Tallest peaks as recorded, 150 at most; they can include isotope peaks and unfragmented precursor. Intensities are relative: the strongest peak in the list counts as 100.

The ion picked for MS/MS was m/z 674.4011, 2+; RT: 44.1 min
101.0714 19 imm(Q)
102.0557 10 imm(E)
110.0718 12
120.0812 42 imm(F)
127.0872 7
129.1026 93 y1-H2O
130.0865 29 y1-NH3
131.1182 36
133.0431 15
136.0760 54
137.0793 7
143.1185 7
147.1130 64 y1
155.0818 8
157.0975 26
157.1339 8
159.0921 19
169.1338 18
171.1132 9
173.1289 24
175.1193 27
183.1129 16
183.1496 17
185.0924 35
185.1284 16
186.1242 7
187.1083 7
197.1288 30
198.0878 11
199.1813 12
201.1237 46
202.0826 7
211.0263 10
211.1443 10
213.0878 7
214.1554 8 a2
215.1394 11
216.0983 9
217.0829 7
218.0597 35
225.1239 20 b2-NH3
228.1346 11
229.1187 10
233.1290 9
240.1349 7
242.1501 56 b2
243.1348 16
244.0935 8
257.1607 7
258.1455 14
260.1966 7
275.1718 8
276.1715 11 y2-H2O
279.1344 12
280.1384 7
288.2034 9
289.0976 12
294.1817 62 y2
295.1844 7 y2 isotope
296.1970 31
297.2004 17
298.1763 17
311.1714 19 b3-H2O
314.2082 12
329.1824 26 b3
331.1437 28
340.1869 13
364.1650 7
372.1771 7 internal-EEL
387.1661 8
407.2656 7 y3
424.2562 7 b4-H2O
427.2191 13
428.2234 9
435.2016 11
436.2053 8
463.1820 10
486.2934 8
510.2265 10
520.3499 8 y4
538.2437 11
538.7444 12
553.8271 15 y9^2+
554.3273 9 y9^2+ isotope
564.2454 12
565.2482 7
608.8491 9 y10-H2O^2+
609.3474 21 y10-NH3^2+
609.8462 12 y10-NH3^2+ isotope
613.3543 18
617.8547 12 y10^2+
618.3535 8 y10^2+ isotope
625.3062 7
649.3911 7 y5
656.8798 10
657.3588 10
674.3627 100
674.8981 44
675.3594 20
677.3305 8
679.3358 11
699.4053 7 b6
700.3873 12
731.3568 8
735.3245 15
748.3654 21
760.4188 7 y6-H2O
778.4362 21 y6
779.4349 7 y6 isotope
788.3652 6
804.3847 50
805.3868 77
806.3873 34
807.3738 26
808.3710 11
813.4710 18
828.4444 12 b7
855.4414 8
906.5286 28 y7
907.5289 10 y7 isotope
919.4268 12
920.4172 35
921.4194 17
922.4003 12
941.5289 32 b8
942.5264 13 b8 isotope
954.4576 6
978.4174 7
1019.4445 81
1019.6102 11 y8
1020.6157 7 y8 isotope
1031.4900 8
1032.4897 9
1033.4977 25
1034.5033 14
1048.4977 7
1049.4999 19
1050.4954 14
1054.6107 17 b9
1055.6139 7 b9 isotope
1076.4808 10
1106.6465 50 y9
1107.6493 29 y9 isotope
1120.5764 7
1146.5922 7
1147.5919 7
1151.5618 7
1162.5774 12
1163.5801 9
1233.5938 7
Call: LQSLKEELIFK
Reliability: 99%
Modifications: none | Error: +5.0 ppm | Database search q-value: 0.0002 | Protein: Lamin-A-like isoform X2 (LOC116306100, A0A6P8IXY5) | Residues: 202-212 | Precursor neutral mass: 1346.788 Da | Stretches of unproven order: none

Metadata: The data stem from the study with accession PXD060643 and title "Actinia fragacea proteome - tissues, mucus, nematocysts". Derived from Actinia fragacea. The sample: extract: SDT buffer protein extract, trypsin digest. Enzyme used for proteolysis: trypsin. Acquisition details: instrument Q Exactive HF, fragmentation HCD.